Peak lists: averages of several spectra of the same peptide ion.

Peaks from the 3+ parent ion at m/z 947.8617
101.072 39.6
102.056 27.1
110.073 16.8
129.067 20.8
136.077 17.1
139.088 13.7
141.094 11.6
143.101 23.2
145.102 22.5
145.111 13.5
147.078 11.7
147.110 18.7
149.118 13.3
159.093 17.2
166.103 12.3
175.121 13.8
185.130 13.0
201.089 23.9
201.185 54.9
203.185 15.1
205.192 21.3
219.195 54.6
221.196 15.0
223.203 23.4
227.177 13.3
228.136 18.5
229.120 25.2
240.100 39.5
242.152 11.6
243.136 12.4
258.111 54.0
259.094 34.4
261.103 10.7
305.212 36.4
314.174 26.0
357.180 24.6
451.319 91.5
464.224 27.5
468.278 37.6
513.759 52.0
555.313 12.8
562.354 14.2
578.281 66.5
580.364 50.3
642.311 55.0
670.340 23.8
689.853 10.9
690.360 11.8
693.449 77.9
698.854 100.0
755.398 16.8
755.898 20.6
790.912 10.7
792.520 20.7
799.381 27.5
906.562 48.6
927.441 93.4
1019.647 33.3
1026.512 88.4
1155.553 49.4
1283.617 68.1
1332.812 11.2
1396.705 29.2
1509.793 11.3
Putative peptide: [+304.2054]-YSDEQVEQLLAELLNVLEK[+304.2054]
Confidence: 99%
Elemental formula: C113[13C]14H209N29[15N]2O41 | Calculated mass: 2840.5633 Da | Explained intensity: 59% | Taxon: Escherichia coli
Identified fragments:
y1: 451.319
y2: 580.364
y3: 693.449
y4: 792.520
y5: 906.562
y6: 1019.647
y9: 1332.812
b1: 468.278
b2: 555.313
b3: 670.340
b4: 799.381
b5: 927.441
b6: 1026.512
b7: 1155.553
b8: 1283.617
b9: 1396.705
b10: 1509.793
y2-H2O: 562.354
internal LA: 185.130
internal AE: 201.089
internal LL: 227.177
internal QV: 228.136
internal VE: 229.120
internal EQ-H2O: 240.100
internal QL: 242.152
internal EL: 243.136
internal EQ: 258.111
internal LAE: 314.174
internal EQV: 357.180
imm Q: 101.072
imm E: 102.056
imm Y: 136.077
cleaved tag: 305.212

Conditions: Organism(s): Escherichia coli. How were the ions fragmented? By HCD.